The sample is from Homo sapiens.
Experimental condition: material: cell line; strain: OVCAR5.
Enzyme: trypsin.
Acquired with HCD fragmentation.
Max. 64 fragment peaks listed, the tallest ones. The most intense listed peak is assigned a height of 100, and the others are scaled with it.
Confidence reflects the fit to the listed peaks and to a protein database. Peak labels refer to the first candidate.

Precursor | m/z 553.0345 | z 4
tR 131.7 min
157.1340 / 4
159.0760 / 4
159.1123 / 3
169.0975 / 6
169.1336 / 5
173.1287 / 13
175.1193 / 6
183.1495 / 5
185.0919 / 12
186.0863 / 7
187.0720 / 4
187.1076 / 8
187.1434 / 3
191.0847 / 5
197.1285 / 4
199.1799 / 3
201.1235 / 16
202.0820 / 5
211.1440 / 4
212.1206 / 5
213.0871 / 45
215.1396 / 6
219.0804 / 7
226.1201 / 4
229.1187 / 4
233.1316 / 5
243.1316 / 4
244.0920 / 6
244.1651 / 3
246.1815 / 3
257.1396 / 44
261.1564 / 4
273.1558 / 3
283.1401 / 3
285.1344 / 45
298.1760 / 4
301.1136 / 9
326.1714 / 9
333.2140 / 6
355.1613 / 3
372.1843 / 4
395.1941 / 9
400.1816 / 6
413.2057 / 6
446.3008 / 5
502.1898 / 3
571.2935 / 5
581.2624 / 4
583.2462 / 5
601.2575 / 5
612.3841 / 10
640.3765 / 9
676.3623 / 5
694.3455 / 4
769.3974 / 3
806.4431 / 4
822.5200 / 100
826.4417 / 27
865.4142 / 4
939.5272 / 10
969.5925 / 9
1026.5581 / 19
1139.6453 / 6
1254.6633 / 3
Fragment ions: y_2 at 246.1815; y_3 at 333.2140; y_4 at 446.3008; y_6 at 640.3765; y_8 at 826.4417; y_9 at 939.5272; y_10 at 1026.5581; y_11 at 1139.6453; y_12 at 1254.6633; y_13^2 at 676.3623; b_3 at 186.0863; b_4 at 301.1136; b_5 at 400.1816; b_8 at 601.2575; y_4-17^2 at 215.1396; b_8-18 at 583.2462; internal SGG at 202.0820; internal GAD at 244.0920; internal PDI at 326.1714; internal PDIS at 413.2057
Interpretation: GGADVSGGVSAPDISLGEGHLSVK 99%
PTMs: none; Elemental formula: C93H153N27O35; Theoretical neutral mass: 2208.1022 Da; Share of listed intensity explained: 26%; From protein: Neuroblast differentiation-associated protein AHNAK (AHNAK, Q09666); Protein positions: 5568-5591; Species: Homo sapiens